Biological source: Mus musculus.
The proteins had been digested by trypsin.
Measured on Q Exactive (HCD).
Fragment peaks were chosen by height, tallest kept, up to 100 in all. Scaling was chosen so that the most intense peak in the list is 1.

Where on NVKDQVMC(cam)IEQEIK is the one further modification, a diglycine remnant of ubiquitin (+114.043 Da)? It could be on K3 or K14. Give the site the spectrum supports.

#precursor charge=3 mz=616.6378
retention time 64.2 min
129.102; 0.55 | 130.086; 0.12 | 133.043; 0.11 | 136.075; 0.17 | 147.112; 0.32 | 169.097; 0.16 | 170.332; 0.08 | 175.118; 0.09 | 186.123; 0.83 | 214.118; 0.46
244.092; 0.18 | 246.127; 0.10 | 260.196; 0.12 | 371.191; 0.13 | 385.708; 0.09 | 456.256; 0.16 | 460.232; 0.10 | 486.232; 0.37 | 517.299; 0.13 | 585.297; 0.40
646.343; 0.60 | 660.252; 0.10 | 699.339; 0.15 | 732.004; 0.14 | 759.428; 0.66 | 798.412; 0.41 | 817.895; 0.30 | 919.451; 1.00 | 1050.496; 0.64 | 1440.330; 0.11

The location is K3: NVK(gg)DQVMC(cam)IEQEIK. A modification at K3 accounts for y6 at 759.428, y7 at 919.451 and y8 at 1050.496, whereas one at K14 does not.

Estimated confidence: 0.99
Assigned peaks:
129.102: y1-H2O
130.086: y1-NH3
133.043: imm C(cam)
147.112: y1
186.123: a2
214.118: b2
244.092: internal DQ
260.196: y2
371.191: internal IEQ
456.256: b3
460.232: y7 2+
486.232: internal K(gg)DQ
517.299: y4
585.297: internal VK(gg)DQ
646.343: y5
699.339: b5
759.428: y6
798.412: b6
817.895: y12 2+
919.451: y7
1050.496: y8